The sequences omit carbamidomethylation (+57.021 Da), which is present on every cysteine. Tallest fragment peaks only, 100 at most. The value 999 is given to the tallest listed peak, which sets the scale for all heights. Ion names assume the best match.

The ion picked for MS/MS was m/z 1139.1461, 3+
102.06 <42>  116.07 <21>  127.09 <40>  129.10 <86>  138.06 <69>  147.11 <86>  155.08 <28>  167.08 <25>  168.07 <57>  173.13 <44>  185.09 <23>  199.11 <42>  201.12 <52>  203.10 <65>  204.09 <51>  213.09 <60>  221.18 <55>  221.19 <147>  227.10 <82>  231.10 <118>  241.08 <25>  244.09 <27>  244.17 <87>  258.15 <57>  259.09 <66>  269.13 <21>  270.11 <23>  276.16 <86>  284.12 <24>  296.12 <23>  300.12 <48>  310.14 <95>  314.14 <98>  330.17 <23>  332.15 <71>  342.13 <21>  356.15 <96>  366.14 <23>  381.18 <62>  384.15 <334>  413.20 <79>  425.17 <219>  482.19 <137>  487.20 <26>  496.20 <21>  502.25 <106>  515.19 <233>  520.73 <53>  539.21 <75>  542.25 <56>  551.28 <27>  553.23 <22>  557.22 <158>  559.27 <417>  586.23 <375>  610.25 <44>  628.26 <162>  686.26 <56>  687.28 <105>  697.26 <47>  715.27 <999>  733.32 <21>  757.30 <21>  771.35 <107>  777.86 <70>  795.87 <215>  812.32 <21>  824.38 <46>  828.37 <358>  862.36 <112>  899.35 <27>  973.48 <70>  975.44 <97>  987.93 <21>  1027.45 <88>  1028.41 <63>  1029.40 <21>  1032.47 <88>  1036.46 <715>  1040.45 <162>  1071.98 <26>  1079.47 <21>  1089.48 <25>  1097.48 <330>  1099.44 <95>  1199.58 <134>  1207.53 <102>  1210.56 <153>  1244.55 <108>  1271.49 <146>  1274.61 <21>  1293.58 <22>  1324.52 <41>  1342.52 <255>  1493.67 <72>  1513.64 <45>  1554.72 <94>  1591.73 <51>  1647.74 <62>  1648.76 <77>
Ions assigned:
m/z 1036.46: y21^2
m/z 559.27: y5
m/z 828.37: y8
m/z 1097.48: y11
m/z 425.17: internal-PPDD
m/z 795.87: y16^2
m/z 1040.45: y10
m/z 557.22: internal-PSEAGD
m/z 1210.56: y12
m/z 482.19: internal-PPDDG
m/z 771.35: y7
m/z 502.25: y4
m/z 314.14: internal-EPS
m/z 356.15: internal-PEE
m/z 310.14: internal-PPD
m/z 1027.45: y21-H2O^2
m/z 147.11: y1
m/z 276.16: y2
m/z 129.10: y1-H2O
m/z 1648.76: y17+i
m/z 539.21: internal-PDGPDG
m/z 1493.67: y15
m/z 203.10: y3^2
m/z 381.18: internal-DAPP
m/z 1647.74: y17
m/z 258.15: y2-H2O
m/z 542.25: y5-NH3
m/z 520.73: y10^2
m/z 824.38: y17^2
m/z 102.06: imm(E)
m/z 551.28: internal-PPGELG
m/z 244.09: internal-AGD
m/z 1071.98: y22^2
m/z 284.12: internal-DAP
m/z 296.12: internal-EPS-H2O
m/z 270.11: internal-DGP
m/z 1079.47: y11-H2O
m/z 987.93: y20^2
m/z 496.20: internal-PDGPE
Proposed peptide: [Acetyl]-GGGGDMAEPSEAGDAPPDDGPPGELGPDGPDGPEEK
Probability: 0.90
Could also be: -
Modified residues: acetylation on the N-terminus; Calculated monoisotopic mass: 3414.3954 Da; Bond coverage: 16 of 35; Taxon: Homo sapiens; Measured neutral mass: 3414.416 Da; Order not shown by the fragments: G1-D14, P17-D19, P22-E24, P27-D28, P30-D31

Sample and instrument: Material from Homo sapiens was analysed. Sample conditions: material: bladder tissue; method: LC-MS/MS, Q Exactive HF. The proteins underwent trypsin digestion. The fragments were produced by HCD.